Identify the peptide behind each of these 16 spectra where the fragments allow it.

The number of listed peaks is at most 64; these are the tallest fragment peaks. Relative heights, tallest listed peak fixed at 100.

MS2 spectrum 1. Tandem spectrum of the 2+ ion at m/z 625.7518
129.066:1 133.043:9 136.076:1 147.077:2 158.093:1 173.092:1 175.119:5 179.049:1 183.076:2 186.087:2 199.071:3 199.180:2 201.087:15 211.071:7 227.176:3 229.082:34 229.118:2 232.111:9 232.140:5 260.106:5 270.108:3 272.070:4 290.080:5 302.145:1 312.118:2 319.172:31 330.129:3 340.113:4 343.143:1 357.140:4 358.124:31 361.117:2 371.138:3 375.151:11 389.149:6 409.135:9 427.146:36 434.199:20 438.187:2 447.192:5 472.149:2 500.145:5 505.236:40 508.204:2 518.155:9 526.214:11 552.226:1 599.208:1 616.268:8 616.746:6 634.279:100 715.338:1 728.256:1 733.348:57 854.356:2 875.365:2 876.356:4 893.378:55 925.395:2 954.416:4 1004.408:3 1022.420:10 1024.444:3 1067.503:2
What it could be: {"[Formyl]-EAEC[Carbamidomethyl]VEADSGR": 0.75}
Peak labels: 133.043 = Imm-C(cam), 158.093 = y(1)-17, 175.119 = y(1), 201.087 = a(2), 211.071 = b(2)-18, 229.082 = b(2), 229.118 = int. VE, 232.111 = int. C[Carbamidomethyl]V-28, 232.140 = y(2), 260.106 = int. C[Carbamidomethyl]V, 272.070 = int. EC[Carbamidomethyl]-18, 290.080 = int. EC[Carbamidomethyl], 302.145 = y(3)-17, 319.172 = y(3), 330.129 = a(3), 340.113 = b(3)-18, 358.124 = b(3), 361.117 = int. AEC[Carbamidomethyl], 371.138 = int. EC[Carbamidomethyl]V-18, 389.149 = int. EC[Carbamidomethyl]V, 434.199 = y(4), 438.187 = y(8)-18^2, 447.192 = y(8)^2, 500.145 = b(4)-18, 505.236 = y(5), 518.155 = b(4), 599.208 = b(5)-18, 616.268 = y(6)-18, 616.746 = parent-18^2, 634.279 = y(6), 715.338 = y(7)-18, 728.256 = b(6)-18, 733.348 = y(7), 875.365 = y(8)-18, 876.356 = y(8)-17, 893.378 = y(8), 1004.408 = y(9)-18, 1022.420 = y(9)

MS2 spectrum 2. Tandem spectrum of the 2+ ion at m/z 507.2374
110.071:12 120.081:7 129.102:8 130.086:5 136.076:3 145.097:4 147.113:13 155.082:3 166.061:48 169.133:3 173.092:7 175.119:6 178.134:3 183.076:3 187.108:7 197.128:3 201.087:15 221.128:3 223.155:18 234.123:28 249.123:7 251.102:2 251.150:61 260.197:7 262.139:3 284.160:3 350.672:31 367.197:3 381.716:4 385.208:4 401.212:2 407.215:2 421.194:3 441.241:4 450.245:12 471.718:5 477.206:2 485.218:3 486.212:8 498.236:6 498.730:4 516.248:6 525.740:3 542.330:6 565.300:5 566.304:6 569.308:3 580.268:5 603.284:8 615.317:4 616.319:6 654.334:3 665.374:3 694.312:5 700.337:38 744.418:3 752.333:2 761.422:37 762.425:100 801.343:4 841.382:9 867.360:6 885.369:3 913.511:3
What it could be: no confident match

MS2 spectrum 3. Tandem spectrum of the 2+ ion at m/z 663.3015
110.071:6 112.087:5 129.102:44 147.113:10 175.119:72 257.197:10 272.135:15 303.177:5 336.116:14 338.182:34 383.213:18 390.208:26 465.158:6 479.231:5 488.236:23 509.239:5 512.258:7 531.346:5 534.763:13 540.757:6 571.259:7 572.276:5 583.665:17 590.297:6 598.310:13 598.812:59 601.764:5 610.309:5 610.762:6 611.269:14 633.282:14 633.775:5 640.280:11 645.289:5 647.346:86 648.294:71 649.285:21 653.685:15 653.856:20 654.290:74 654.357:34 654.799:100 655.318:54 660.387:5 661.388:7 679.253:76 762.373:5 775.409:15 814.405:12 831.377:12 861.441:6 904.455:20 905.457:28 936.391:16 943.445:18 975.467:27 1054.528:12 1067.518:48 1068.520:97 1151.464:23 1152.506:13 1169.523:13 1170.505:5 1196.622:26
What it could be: {"SPEEVDKESQR with a sodium ion in place of a proton (+21.982 Da); the site is not settled": 0.90}
Peak labels: 112.087 = Imm-R-17, 175.119 = y(1), 303.177 = y(2), 336.116 = b(3), 390.208 = y(3), 465.158 = b(4), 571.259 = y(9)^2, 611.269 = y(10)-17^2, 647.346 = y(5), 654.290 = parent-18^2, 679.253 = b(6), 762.373 = y(6), 861.441 = y(7), 936.391 = b(8)

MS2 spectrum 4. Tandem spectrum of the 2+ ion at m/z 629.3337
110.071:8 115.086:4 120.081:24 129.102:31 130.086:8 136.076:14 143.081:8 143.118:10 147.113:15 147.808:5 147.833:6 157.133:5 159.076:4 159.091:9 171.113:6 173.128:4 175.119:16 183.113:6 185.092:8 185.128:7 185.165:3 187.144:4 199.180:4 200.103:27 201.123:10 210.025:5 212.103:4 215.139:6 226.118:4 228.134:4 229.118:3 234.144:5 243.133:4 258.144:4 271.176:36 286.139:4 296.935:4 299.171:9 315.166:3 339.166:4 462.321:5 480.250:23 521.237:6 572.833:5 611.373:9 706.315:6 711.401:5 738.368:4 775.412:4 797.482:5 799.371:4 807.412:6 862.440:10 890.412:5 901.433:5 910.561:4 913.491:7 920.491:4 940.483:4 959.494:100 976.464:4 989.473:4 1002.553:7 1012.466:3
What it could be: {"AAGVPSAT[Formyl]ITWR": 0.45, "AAGVPSATIT[Formyl]WR": 0.40}
Peak labels (best match): 115.086 = a(2), 143.081 = b(2), 159.091 = Imm-W, 175.119 = y(1), 200.103 = b(3), 228.134 = int. AGV, 271.176 = a(4), 299.171 = b(4), 480.250 = y(8)^2, 775.412 = y(6), 862.440 = y(7), 959.494 = y(8)

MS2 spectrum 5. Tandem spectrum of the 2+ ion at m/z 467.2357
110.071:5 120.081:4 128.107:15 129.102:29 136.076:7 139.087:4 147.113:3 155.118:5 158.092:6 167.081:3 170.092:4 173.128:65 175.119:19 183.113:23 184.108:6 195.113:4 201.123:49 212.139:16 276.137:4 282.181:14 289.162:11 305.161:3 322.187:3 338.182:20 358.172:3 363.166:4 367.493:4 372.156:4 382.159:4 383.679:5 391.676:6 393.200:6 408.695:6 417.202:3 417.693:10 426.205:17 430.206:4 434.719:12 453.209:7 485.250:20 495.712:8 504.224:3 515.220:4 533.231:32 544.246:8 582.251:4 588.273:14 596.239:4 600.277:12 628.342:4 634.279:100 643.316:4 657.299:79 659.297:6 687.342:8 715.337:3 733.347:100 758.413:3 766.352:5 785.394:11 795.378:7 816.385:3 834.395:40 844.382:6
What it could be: {"VTVTS[Formyl]EGGR": 0.90}
Modified residues: formylation on S5; Elemental formula: C37H64N12O16; Bonds covered: 6 of 8
Peak labels: 158.092 = y(1)-17, 173.128 = a(2), 175.119 = y(1), 183.113 = b(2)-18, 201.123 = b(2), 282.181 = b(3)-18, 289.162 = y(3), 358.172 = y(7)-18^2, 408.695 = y(8)-18^2, 515.220 = y(5)-18, 533.231 = y(5), 634.279 = y(6), 715.337 = y(7)-18, 733.347 = y(7), 816.385 = y(8)-18, 834.395 = y(8)

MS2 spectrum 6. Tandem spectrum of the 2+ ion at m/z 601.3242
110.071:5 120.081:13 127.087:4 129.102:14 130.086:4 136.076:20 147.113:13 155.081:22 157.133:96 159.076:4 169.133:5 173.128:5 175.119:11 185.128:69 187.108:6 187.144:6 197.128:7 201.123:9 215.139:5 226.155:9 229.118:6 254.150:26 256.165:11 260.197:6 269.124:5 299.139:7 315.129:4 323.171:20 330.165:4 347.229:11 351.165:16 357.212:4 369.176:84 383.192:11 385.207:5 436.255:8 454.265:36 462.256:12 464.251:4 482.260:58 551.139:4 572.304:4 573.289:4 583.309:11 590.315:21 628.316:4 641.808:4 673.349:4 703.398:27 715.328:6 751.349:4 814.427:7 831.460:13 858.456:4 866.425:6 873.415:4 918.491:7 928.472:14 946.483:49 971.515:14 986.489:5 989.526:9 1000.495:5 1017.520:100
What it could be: {"ALAS[Formyl]QLQDSLK": 0.90}
Modified residues: formylation on S4; Elemental formula: C51H88N14O19; Bonds covered: 9 of 10
Peak labels: 129.102 = y(1)-18, 130.086 = y(1)-17, 147.113 = y(1), 157.133 = a(2), 173.128 = int. SL-28, 185.128 = b(2), 201.123 = int. SL, 256.165 = b(3), 260.197 = y(2), 315.129 = int. AS[Formyl]Q, 347.229 = y(3), 462.256 = y(4), 572.304 = y(5)-18, 573.289 = y(5)-17, 590.315 = y(5), 703.398 = y(6), 814.427 = y(7)-17, 831.460 = y(7), 928.472 = y(8)-18, 946.483 = y(8), 1000.495 = y(9)-17, 1017.520 = y(9)

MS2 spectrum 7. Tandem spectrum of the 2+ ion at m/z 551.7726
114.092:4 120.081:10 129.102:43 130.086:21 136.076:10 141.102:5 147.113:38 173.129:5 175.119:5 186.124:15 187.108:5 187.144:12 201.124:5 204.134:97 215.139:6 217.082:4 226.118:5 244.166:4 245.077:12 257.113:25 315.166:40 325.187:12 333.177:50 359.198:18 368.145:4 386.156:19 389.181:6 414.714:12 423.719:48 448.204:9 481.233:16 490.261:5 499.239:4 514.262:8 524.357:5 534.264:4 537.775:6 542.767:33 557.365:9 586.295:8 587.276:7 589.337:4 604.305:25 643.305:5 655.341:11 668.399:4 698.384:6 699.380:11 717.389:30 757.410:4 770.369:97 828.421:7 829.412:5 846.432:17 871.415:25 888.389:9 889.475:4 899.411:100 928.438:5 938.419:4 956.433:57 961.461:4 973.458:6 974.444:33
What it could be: {"[Formyl]-LDELRDEGK": 0.90}
Modified residues: formylation on the N-terminus; Elemental formula: C45H75N13O19; Bonds covered: 8 of 8
Peak labels: 114.092 = a(1), 129.102 = y(1)-18, 130.086 = y(1)-17, 147.113 = y(1), 186.124 = y(2)-18, 187.108 = y(2)-17, 204.134 = y(2), 217.082 = int. DE-28, 245.077 = int. DE, 257.113 = b(2), 315.166 = y(3)-18, 333.177 = y(3), 359.198 = y(6)^2, 368.145 = b(3)-18, 386.156 = b(3), 414.714 = y(7)-18^2, 423.719 = y(7)^2, 448.204 = y(4), 481.233 = y(8)^2, 499.239 = b(4), 514.262 = int. DELR, 542.767 = parent-18^2, 586.295 = y(5)-18, 587.276 = y(5)-17, 604.305 = y(5), 655.341 = b(5), 699.380 = y(6)-18, 717.389 = y(6), 770.369 = b(6), 828.421 = y(7)-18, 829.412 = y(7)-17, 846.432 = y(7), 871.415 = a(7), 899.411 = b(7), 928.438 = a(8), 938.419 = b(8)-18, 956.433 = b(8), 961.461 = y(8)

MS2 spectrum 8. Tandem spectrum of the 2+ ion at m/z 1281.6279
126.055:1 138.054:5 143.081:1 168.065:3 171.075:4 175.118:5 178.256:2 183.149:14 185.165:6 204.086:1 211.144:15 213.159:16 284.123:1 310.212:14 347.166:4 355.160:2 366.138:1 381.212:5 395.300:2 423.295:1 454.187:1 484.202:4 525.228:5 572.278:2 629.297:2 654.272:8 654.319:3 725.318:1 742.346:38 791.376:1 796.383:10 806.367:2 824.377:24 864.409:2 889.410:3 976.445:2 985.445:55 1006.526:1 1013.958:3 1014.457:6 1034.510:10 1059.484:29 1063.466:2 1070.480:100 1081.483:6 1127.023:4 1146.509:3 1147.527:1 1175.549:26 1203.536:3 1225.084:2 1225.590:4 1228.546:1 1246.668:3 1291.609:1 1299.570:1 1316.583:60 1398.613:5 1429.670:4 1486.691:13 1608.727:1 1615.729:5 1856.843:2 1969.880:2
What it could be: {"IVPLP[Oxidation]GP[Oxidation]P[Oxidation]GAEGLP[Oxidation]GSP[Oxidation]GFP[Oxidation]GPQGDR": 0.75}
Peak labels: 143.081 = int. P[Oxidation]G-28, 171.075 = int. P[Oxidation]G, 175.118 = y(1), 183.149 = int. PL-28, 185.165 = a(2), 211.144 = int. PL, 213.159 = b(2), 284.123 = int. P[Oxidation]GP[Oxidation], 310.212 = b(3), 347.166 = y(3), 355.160 = int. P[Oxidation]P[Oxidation]GA, 381.212 = int. PLP[Oxidation]G, 395.300 = a(4), 423.295 = b(4), 484.202 = int. P[Oxidation]P[Oxidation]GAE, 525.228 = int. P[Oxidation]GP[Oxidation]P[Oxidation]GA, 572.278 = y(5), 629.297 = y(6), 725.318 = y(7)-17, 742.346 = y(7), 889.410 = y(8), 976.445 = y(20)-18^2, 985.445 = y(20)^2, 1013.958 = y(21)^2, 1014.457 = y(21)^2 isotope, 1059.484 = y(10), 1070.480 = y(22)^2, 1127.023 = y(23)^2, 1146.509 = y(11), 1175.549 = y(24)^2, 1203.536 = y(12), 1225.084 = y(25)^2, 1225.590 = y(25)^2 isotope, 1246.668 = b(13), 1316.583 = y(13), 1429.670 = y(14), 1486.691 = y(15), 1615.729 = y(16), 1856.843 = y(19), 1969.880 = y(20)

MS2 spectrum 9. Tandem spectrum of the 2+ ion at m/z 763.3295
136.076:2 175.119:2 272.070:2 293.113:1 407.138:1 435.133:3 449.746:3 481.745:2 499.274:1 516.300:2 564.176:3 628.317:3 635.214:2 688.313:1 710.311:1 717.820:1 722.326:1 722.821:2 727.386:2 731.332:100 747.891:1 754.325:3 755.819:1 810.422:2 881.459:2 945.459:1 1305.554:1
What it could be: {"C[Carbamidomethyl]Q[Ammonia-loss]YEAM[Oxidation]VEANRR": 0.75}
Peak labels: 136.076 = Imm-Y, 175.119 = y(1), 272.070 = b(2), 407.138 = a(3), 435.133 = b(3), 449.746 = y(8)-64^2, 481.745 = y(8)^2, 499.274 = y(4)-17, 516.300 = y(4), 564.176 = b(4), 628.317 = y(5)-17, 635.214 = b(5), 727.386 = y(6)-17, 731.332 = parent-64^2, 754.325 = parent-18^2, 945.459 = y(8)-17

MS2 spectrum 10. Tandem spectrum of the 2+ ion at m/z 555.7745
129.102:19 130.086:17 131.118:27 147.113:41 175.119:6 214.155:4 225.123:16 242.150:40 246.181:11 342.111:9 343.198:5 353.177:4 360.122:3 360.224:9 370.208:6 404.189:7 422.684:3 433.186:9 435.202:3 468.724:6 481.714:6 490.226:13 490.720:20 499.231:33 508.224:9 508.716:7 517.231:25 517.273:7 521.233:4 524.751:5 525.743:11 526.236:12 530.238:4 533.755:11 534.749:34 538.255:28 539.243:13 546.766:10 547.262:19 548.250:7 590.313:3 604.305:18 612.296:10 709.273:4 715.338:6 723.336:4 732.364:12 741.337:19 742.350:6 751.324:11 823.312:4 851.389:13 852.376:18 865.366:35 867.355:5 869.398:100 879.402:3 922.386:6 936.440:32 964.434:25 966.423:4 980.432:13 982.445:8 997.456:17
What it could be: {"LQQETENVK and a sodium ion in place of a proton (+21.982 Da), position not fixed by the fragments": 0.90}
Peak labels: 129.102 = y(1)-18, 130.086 = y(1)-17, 147.113 = y(1), 214.155 = a(2), 225.123 = b(2)-17, 242.150 = b(2), 246.181 = y(2), 343.198 = y(3)-17, 360.224 = y(3), 370.208 = b(3), 435.202 = y(7)^2, 490.226 = y(8)-18^2, 490.720 = y(8)-17^2, 499.231 = y(8)^2, 521.233 = b(4), 546.766 = parent-18^2, 547.262 = parent-17^2, 590.313 = y(5), 741.337 = y(6), 751.324 = b(6), 851.389 = y(7)-18, 852.376 = y(7)-17, 865.366 = b(7), 869.398 = y(7), 936.440 = a(8), 964.434 = b(8), 980.432 = y(8)-17, 997.456 = y(8)

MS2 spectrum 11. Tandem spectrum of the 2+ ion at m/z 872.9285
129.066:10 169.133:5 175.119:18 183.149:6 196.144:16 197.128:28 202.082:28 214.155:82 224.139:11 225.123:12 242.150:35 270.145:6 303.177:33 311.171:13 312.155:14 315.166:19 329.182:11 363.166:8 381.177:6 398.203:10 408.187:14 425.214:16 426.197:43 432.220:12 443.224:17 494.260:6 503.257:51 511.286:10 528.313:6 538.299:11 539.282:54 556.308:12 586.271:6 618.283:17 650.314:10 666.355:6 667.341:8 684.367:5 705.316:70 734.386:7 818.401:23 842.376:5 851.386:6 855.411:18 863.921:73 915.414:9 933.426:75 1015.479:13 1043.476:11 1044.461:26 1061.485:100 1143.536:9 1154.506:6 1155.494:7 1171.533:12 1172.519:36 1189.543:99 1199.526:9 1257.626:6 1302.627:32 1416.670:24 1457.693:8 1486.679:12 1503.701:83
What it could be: {"QISNLQQS[Formyl]ISDAEQR": 0.90}
Modified residues: formylation on S8; Elemental formula: C70H117N23O29; Bonds covered: 13 of 14
Peak labels: 175.119 = y(1), 202.082 = int. SN, 214.155 = a(2), 224.139 = b(2)-18, 225.123 = b(2)-17, 242.150 = b(2), 303.177 = y(2), 311.171 = b(3)-18, 312.155 = b(3)-17, 315.166 = int. ISN, 329.182 = b(3), 425.214 = b(4)-18, 426.197 = b(4)-17, 432.220 = y(3), 443.224 = b(4), 503.257 = y(4), 528.313 = a(5), 538.299 = b(5)-18, 539.282 = b(5)-17, 556.308 = b(5), 586.271 = y(10)-18^2, 618.283 = y(5), 666.355 = b(6)-18, 667.341 = b(6)-17, 684.367 = b(6), 705.316 = y(6), 818.401 = y(7), 863.921 = parent-18^2, 915.414 = y(8)-18, 933.426 = y(8), 1043.476 = y(9)-18, 1044.461 = y(9)-17, 1061.485 = y(9), 1171.533 = y(10)-18, 1172.519 = y(10)-17, 1189.543 = y(10), 1302.627 = y(11), 1416.670 = y(12), 1486.679 = y(13)-17, 1503.701 = y(13)

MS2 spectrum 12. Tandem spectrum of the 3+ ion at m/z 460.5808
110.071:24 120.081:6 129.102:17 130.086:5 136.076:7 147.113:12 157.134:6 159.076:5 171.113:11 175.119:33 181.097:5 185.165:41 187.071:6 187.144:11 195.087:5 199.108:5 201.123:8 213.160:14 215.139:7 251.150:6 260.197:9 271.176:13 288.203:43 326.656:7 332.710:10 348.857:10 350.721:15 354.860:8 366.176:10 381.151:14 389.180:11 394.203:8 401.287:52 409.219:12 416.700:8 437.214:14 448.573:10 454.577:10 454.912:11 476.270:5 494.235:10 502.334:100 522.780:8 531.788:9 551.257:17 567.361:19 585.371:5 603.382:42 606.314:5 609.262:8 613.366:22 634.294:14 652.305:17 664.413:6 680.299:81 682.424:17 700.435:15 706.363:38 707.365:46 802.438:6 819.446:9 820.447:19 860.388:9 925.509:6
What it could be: {"[Formyl]-ASLHGGEPTTIIR": 0.65, "AS[Formyl]LHGGEPTTIIR": 0.20}
Peak labels (best match): 110.071 = Imm-H, 159.076 = a(2), 171.113 = int. PT-28, 175.119 = y(1), 181.097 = int. PT-18, 187.071 = b(2), 187.144 = int. TI-28, 195.087 = int. HG, 199.108 = int. PT, 201.123 = int. SL, 215.139 = int. TI, 251.150 = int. LH, 271.176 = y(2)-17, 288.203 = y(2), 350.721 = y(6)^2, 381.151 = int. HGGE, 389.180 = b(8)^2, 401.287 = y(3), 409.219 = a(4), 437.214 = b(4), 454.577 = parent-18^3, 454.912 = parent-18^3 isotope, 494.235 = b(5), 502.334 = y(4), 531.788 = y(10)-18^2, 551.257 = b(6), 585.371 = y(5)-18, 603.382 = y(5), 652.305 = a(7), 680.299 = b(7), 682.424 = y(6)-18, 700.435 = y(6), 860.388 = b(9)-18, 925.509 = y(9)-18

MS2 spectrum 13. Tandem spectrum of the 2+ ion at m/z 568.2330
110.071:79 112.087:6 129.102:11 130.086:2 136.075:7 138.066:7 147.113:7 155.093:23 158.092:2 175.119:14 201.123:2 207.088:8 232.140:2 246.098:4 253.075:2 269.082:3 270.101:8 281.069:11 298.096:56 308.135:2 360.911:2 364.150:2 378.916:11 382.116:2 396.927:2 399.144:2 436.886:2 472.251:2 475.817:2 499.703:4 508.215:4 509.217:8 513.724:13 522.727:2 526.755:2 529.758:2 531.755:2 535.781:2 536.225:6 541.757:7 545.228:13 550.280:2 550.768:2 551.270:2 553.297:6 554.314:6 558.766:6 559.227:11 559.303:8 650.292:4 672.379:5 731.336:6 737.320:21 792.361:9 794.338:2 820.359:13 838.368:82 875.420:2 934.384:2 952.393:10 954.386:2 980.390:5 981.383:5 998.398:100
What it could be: {"HC[Carbamidomethyl]TSSSWS[Formyl]R": 0.30, "HC[Carbamidomethyl]TSSS[Formyl]WSR": 0.30, "HC[Carbamidomethyl]TSS[Formyl]SWSR": 0.30}
Peak labels (best match): 110.071 = Imm-H, 112.087 = Imm-R-17, 158.092 = y(1)-17, 175.119 = y(1), 270.101 = a(2), 298.096 = b(2), 399.144 = b(3), 499.703 = y(8)^2, 559.227 = parent-18^2, 650.292 = y(5), 737.320 = y(6), 820.359 = y(7)-18, 838.368 = y(7), 980.390 = y(8)-18, 998.398 = y(8)

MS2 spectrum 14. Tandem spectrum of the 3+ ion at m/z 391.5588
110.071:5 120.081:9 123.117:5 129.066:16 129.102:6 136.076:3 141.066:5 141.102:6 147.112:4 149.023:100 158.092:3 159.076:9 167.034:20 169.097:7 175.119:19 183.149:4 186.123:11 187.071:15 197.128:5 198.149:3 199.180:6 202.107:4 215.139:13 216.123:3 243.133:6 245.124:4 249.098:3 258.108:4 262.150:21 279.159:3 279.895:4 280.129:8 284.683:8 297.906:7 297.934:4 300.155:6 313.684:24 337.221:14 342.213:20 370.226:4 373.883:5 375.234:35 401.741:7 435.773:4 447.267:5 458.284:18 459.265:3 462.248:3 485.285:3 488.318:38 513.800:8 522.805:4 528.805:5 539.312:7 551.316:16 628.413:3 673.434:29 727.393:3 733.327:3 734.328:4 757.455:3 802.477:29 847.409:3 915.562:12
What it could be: {"AGELEK[Carbamidomethyl]IISR": 0.90}
Modified residues: carbamidomethylation on K6; Elemental formula: C50H89N15O17; Bonds covered: 9 of 9
Peak labels: 129.066 = b(2), 158.092 = y(1)-17, 159.076 = int. GE-28, 175.119 = y(1), 187.071 = int. GE, 215.139 = int. EL-28, 243.133 = int. EL, 245.124 = y(2)-17, 258.108 = b(3), 262.150 = y(2), 300.155 = int. GEL, 337.221 = y(5)^2, 375.234 = y(3), 401.741 = y(6)^2, 458.284 = y(7)^2, 488.318 = y(4), 513.800 = y(8)-18^2, 522.805 = y(8)^2, 551.316 = y(9)^2, 673.434 = y(5), 802.477 = y(6), 915.562 = y(7)

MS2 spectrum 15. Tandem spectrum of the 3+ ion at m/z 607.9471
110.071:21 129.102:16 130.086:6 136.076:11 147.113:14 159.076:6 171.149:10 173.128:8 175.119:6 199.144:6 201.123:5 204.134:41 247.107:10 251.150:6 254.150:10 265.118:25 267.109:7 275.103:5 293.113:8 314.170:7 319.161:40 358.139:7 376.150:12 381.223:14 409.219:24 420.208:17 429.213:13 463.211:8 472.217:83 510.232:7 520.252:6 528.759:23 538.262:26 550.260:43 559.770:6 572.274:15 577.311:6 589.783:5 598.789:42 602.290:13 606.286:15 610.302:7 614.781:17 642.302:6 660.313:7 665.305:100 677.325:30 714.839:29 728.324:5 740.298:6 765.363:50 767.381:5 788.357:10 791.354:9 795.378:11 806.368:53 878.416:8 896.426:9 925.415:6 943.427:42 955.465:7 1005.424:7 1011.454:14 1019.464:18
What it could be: {"EYTVTEPERDGAS[Formyl]PSR": 0.20, "EYTVTEPERDGASPS[Formyl]R": 0.20}
Peak labels (best match): 136.076 = Imm-Y, 175.119 = y(1), 265.118 = a(2), 275.103 = b(2)-18, 293.113 = b(2), 376.150 = b(3)-18, 550.260 = y(10)^2, 602.290 = y(6), 614.781 = y(11)^2, 665.305 = y(12)^2, 714.839 = y(13)^2, 765.363 = y(14)^2

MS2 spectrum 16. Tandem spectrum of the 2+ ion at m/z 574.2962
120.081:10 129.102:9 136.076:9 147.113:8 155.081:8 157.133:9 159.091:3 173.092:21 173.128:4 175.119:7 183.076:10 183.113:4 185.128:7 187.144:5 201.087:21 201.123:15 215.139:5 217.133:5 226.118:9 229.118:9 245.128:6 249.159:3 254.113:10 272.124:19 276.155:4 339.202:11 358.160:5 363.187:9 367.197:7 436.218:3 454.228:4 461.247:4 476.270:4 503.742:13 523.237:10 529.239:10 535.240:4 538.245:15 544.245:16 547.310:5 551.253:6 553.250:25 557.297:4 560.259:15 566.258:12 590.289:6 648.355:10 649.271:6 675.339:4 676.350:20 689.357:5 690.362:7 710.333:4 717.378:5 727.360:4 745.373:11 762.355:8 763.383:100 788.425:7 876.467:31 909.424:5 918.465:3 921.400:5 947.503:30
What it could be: {"EAALST[Formyl]ALSEK": 0.65, "EAALS[Formyl]TALSEK": 0.20}
Peak labels (best match): 129.102 = y(1)-18, 147.113 = y(1), 157.133 = int. AL-28, 173.092 = a(2), 173.128 = int. LS-28, 183.076 = b(2)-18, 183.113 = int. LS-18, 185.128 = int. AL, 201.087 = b(2), 201.123 = int. LS, 254.113 = b(3)-18, 272.124 = b(3), 276.155 = y(2), 363.187 = y(3), 367.197 = b(4)-18, 454.228 = b(5)-18, 476.270 = y(4), 547.310 = y(5), 676.350 = y(6), 745.373 = y(7)-18, 763.383 = y(7), 876.467 = y(8), 947.503 = y(9)

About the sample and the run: The sample analysed here came from Homo sapiens. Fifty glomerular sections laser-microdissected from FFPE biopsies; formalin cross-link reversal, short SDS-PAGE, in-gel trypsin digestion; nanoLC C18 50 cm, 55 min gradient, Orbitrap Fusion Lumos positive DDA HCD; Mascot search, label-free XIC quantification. Digested with trypsin. Acquisition was done on Orbitrap Fusion Lumos.